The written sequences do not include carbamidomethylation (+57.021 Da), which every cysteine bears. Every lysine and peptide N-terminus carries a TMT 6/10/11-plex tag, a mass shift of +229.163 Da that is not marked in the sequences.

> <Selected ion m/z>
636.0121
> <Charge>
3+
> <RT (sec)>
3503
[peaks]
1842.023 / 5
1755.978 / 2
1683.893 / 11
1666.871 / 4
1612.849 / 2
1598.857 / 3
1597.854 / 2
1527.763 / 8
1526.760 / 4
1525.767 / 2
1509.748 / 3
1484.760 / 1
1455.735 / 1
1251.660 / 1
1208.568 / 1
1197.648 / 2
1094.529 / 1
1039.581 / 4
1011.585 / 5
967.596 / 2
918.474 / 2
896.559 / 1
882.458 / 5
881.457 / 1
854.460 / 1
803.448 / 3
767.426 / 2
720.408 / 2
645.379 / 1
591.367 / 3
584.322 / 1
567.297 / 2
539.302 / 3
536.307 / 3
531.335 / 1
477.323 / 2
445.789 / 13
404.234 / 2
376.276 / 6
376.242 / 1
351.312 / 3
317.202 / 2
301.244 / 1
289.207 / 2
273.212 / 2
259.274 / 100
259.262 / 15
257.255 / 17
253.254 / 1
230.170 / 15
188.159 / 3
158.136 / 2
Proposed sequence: SSYKDM(ox)ENTK [0.90]
Modified residues: oxidation on M6
Molecular formula: C73[13C]12H139N16[15N]3O27S
Calculated monoisotopic mass: 1905.0122 Da
Backbone bonds with an ion: 8 of 9
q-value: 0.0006
Protein: Uncharacterized protein (MGAL_10B083541, A0A8B6H0J3)
Taxon: Mytilus galloprovincialis
Residues the ladder does not order: K4-D5
Fragment annotation: 376.276 (y(1)); 477.323 (y(2)); 591.367 (y(3)); 720.408 (y(4)); 317.202 (b(1)); 404.234 (b(2)); 567.297 (b(3)); 1039.581 (b(5)); 803.448 (y(5)-CH4SO); 918.474 (y(6)-CH4SO); 1251.660 (b(7)-CH4SO); 289.207 (a(1)); 376.242 (a(2)); 539.302 (a(3)); 1011.585 (a(5)); 230.170 (whole tag)

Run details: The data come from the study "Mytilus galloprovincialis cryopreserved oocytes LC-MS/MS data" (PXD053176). Organism: Mytilus galloprovincialis. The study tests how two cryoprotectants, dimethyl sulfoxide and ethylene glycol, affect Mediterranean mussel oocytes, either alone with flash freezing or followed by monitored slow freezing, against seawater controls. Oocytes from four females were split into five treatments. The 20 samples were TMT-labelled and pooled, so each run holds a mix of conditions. Recorded for this sample: material: oocytes; multiplexed conditions: seawater control, DMSO 1.5 M, ethylene glycol 1.5 M, each cryoprotectant with flash freezing or monitored slow freezing; fraction: 4. Proteolytic enzyme: trypsin. Mass spectrometer: LTQ Orbitrap Elite.